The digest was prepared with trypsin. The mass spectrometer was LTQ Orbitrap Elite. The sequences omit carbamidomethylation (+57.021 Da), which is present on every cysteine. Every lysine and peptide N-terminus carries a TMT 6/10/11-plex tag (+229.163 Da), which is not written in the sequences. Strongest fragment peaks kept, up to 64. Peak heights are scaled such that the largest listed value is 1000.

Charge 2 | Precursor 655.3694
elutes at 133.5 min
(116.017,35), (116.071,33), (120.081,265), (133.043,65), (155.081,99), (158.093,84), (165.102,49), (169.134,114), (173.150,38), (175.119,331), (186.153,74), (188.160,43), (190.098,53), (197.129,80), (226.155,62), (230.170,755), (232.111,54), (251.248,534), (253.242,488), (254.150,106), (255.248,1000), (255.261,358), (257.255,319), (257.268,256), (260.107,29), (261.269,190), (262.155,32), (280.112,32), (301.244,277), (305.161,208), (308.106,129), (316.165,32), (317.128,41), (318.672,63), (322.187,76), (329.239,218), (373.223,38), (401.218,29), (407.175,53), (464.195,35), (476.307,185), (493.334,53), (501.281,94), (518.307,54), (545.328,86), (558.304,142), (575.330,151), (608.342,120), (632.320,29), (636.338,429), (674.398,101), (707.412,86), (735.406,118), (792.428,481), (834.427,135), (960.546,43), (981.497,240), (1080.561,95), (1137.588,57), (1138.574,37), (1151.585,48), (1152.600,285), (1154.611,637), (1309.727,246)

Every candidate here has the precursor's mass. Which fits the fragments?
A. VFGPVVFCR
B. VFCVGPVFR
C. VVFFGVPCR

B, that is, VFCVGPVFR.

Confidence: 99%
Interpreted peaks:
230.17 intact tag
792.43 b5
636.34 b3
175.12 y1
301.24 a1
120.08 immonium F
1309.73 parent
981.50 y8
329.24 b1
305.16 y2-NH3
476.31 b2
575.33 y5
558.30 y5-NH3
834.43 y7
608.34 a3
735.41 b4
254.15 internal-VGP
674.40 y6
501.28 y4-NH3
707.41 a4
158.09 y1-NH3
322.19 y2
133.04 immonium C(cam)
518.31 y4
407.18 internal-FCV
317.13 internal-CVG
464.20 internal-FCVG
401.22 internal-GPVF